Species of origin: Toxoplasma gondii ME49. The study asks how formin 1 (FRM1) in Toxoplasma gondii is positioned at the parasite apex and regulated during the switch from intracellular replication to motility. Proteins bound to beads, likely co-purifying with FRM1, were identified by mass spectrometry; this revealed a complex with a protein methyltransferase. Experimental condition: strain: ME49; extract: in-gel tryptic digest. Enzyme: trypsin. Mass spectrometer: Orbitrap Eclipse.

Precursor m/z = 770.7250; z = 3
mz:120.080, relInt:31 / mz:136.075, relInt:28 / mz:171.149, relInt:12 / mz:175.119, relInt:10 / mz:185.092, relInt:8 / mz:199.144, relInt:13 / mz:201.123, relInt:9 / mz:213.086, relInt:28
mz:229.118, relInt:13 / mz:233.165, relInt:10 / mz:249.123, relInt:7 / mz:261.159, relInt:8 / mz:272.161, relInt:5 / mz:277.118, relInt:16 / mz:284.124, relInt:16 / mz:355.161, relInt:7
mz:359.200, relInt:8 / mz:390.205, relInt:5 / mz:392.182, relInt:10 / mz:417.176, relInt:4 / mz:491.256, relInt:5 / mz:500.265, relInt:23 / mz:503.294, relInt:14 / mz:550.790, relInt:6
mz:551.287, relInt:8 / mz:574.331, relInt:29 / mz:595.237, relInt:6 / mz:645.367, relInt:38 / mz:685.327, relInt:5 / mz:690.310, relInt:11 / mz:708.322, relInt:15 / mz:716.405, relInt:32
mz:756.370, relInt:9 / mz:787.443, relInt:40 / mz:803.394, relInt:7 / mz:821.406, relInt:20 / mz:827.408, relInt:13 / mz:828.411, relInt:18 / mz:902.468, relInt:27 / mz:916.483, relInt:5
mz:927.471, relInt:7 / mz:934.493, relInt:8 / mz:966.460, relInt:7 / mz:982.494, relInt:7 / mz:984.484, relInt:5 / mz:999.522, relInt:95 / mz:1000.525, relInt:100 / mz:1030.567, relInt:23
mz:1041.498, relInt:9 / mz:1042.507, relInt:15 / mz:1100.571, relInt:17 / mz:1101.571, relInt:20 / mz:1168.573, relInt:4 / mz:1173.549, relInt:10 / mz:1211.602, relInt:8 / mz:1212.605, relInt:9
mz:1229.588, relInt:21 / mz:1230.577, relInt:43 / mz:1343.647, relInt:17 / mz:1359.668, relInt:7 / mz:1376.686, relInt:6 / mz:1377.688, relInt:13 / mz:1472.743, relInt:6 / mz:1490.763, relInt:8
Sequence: LDYASSAILFETPDAAAANTLR
Estimated probability: 0.99
Chemical formula: C102H160N26O35; Share of listed intensity explained: 73%; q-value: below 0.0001; Protein match: Eukaryotic initiation factor-3 subunit 10, putative (TGME49_201680, S8GP08); Location: 529-550; Taxon: Toxoplasma gondii; Order not fixed by the main ion series: L1-D2, A4-A7, F10-E11, N19-L21
Ions assigned: 175.12 -> y1, 503.29 -> y4, 574.33 -> y5, 645.37 -> y6, 716.41 -> y7, 787.44 -> y8, 902.47 -> y9, 999.52 -> y10, 500.27 -> y10++, 1100.57 -> y11, 550.79 -> y11++, 1376.69 -> y13, 229.12 -> b2, 392.18 -> b3, 708.32 -> b7, 821.41 -> b8, 934.49 -> b9, 982.49 -> y10-NH3, 491.26 -> y10-H2O++, 1211.60 -> y12-H2O, 1472.74 -> y14-NH3, 690.31 -> b7-H2O, 803.39 -> b8-H2O, 916.48 -> b9-H2O, 201.12 -> a2, 185.09 -> internal-PD-CO, 213.09 -> internal-PD, 233.17 -> internal-LF-CO, 249.12 -> internal-FE-CO, 261.16 -> internal-LF, 272.16 -> internal-SAI, 277.12 -> internal-FE, 284.12 -> internal-PDA, 355.16 -> internal-PDAA, 390.21 -> internal-LFE, 120.08 -> imm. F, 136.08 -> imm. Y, 1000.53 -> y10 M+1, 1101.57 -> y11 M+1, 1212.61 -> y12-H2O M+1